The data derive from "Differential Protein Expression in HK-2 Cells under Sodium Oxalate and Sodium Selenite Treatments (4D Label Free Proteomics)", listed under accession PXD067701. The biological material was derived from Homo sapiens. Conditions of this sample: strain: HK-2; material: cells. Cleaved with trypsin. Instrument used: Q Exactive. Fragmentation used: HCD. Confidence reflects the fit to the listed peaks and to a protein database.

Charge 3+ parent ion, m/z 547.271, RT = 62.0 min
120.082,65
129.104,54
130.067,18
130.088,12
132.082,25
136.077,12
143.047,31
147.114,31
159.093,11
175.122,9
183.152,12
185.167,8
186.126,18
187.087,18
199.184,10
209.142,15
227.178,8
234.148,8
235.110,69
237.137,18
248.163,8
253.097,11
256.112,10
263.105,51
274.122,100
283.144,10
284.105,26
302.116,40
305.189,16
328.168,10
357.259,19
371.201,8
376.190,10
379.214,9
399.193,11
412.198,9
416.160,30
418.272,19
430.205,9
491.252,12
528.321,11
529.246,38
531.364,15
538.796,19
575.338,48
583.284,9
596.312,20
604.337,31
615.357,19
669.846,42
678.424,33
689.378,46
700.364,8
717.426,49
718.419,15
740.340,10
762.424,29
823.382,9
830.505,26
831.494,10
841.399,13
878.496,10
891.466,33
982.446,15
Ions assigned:
| m/z | ion |
|---|---|
| 147.114 | y1 |
| 357.259 | y3 |
| 528.321 | y5 |
| 615.357 | y6 |
| 762.424 | y7 |
| 891.466 | y8 |
| 538.796 | y10++ |
| 596.312 | y11++ |
| 669.846 | y12++ |
| 302.116 | b2 |
| 129.104 | y1-H2O |
| 130.088 | y1-NH3 |
| 284.105 | b2-H2O |
| 274.122 | a2 |
| 120.082 | Imm-F |
| 159.093 | Imm-W |
Rank 1: DWFDGKEFSGNPIK (0.99)
Modifications: none
Formula: C76H106N18O23
Monoisotopic mass: 1638.7678 Da
Share of listed intensity explained: 37%
Bonds covered: 9 of 13
Organism: Homo sapiens
Order taken from the database: D1-W2, G5-K6, G10-N11, P12-I13